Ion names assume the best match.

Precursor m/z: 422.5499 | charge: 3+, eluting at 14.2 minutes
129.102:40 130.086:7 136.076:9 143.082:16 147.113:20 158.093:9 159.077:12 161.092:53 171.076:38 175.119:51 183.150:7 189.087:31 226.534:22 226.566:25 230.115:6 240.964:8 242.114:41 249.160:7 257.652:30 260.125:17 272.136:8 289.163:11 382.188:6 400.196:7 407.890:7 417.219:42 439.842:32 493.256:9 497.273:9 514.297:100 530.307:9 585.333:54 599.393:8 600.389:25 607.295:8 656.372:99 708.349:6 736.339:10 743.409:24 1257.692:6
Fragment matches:
175.119 y1 +R
289.163 y2 +N
417.219 y3 +Q
530.307 y4 +L
493.256 b5
607.295 b6 +N
736.339 b7 +E
158.093 y1-17
272.136 y2-17
400.196 y3-17
Plausible peptides: {"GGQHLNELQNR": 0.99}
Theoretical neutral mass: 1264.6272 Da; Mass error: +0.5 ppm; Bond coverage: 6 of 10; Measured neutral mass: 1264.628 Da; Residues the ladder does not order: G1-L5
Likely co-fragmented peptide: TSAAPIER (2+), giving b2 189.087, b3 260.125, y4 514.297, y5 585.333, y6 656.372, y7 743.409

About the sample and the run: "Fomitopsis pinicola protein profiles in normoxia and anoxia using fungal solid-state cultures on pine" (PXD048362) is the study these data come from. Organism of origin: Fomitopsis pinicola. The proteins were cleaved with trypsin. The instrument used was Orbitrap Exploris 480.